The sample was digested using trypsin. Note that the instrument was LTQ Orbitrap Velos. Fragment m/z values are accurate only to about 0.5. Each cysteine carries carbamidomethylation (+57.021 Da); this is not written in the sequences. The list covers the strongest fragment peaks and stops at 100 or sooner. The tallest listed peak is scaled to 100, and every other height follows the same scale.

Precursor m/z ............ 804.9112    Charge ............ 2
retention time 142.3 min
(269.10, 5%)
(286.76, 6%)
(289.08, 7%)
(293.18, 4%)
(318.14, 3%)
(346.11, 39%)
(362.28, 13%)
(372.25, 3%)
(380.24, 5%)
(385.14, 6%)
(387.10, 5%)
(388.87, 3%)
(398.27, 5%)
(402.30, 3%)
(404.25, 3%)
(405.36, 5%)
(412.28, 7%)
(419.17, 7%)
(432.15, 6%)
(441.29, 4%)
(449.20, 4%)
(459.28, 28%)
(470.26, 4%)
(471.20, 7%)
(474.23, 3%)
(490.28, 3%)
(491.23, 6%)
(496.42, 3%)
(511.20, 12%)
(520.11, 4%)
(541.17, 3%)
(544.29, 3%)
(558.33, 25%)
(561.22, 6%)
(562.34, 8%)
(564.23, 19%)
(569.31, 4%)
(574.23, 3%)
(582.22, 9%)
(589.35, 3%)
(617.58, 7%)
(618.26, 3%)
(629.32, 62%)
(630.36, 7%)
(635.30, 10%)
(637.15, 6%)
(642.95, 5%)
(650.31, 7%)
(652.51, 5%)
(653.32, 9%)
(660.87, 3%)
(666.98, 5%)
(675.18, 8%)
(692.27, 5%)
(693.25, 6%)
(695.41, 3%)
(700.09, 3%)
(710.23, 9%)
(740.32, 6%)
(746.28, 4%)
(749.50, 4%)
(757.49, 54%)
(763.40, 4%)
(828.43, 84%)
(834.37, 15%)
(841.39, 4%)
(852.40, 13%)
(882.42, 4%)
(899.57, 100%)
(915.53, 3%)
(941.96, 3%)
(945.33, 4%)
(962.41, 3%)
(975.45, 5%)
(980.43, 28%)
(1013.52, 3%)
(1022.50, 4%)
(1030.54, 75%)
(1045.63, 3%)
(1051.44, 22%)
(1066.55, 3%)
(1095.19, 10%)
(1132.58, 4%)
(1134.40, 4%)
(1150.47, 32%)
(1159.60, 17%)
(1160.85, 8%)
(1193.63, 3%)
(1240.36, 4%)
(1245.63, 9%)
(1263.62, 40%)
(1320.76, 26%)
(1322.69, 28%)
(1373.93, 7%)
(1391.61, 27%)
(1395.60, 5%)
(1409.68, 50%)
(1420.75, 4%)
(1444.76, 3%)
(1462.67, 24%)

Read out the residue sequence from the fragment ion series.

The precursor at m/z 804.9112, charge 2+, has a neutral mass of 1607.808 Da.

For the y series, read from the C-terminus and start from water plus a proton (19.018):
y? 289.08: +270.06 = maybe N + R; order not shown
y? 346.11: +57.03 = G
y? 459.28: +113.17 = L/I
y? 558.33: +99.05 = V
y? 629.32: +70.99 = A
y? 757.49: +128.17 = K/Q
y? 828.43: +70.94 = A
y? 899.57: +71.14 = A
y? 1030.54: +130.97 = M
y? 1159.60: +129.06 = E
y? 1322.69: +163.09 = Y
y? 1409.68: +86.99 = S
What remains between the final y ion and the whole peptide (MH+)? 199.14 = maybe A + K/Q; order not shown

b series (read from the N-terminus; start 1.007, a proton):
b? 710.23: +709.22 = an unresolved gap
b? 852.40: +142.17 = maybe A + A
b? 980.43: +128.03 = K/Q
b? 1051.44: +71.01 = A
b? 1150.47: +99.03 = V
b? 1263.62: +113.15 = L/I
b? 1320.76: +57.14 = G
b? 1391.61: +70.85 = A
b? 1462.67: +71.06 = A
(MH+ - H2O) less the final b ion: 128.13 = K/Q

So far the sequence reads <199.14>SYEMAA(K/Q)AVLGAA(K/Q), with masses in place of the unread parts. L stands for leucine or isoleucine, which have the same mass.

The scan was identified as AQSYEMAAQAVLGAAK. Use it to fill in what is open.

Gap 199.14 -> AQ (199.096)
The peptide's calculated mass is 1607.798 Da.

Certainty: confident
Peak labels: 269.10 b3-H2O, 289.08 y3, 346.11 y4, 432.15 b4-H2O, 441.29 y5-H2O, 459.28 y5, 558.33 y6, 561.22 b5-H2O, 562.34 b5-NH3, 629.32 y7, 630.36 y7+i, 692.27 b6-H2O, 693.25 b6-NH3, 710.23 b6, 757.49 y8, 828.43 y9, 834.37 b8-H2O, 852.40 b8, 899.57 y10, 962.41 b9-H2O, 980.43 b9, 1013.52 y11-NH3, 1030.54 y11, 1051.44 b10, 1132.58 b11-H2O, 1150.47 b11, 1159.60 y12, 1245.63 b12-H2O, 1263.62 b12, 1320.76 b13, 1322.69 y13, 1391.61 b14, 1409.68 y14, 1444.76 b15-H2O, 1462.67 b15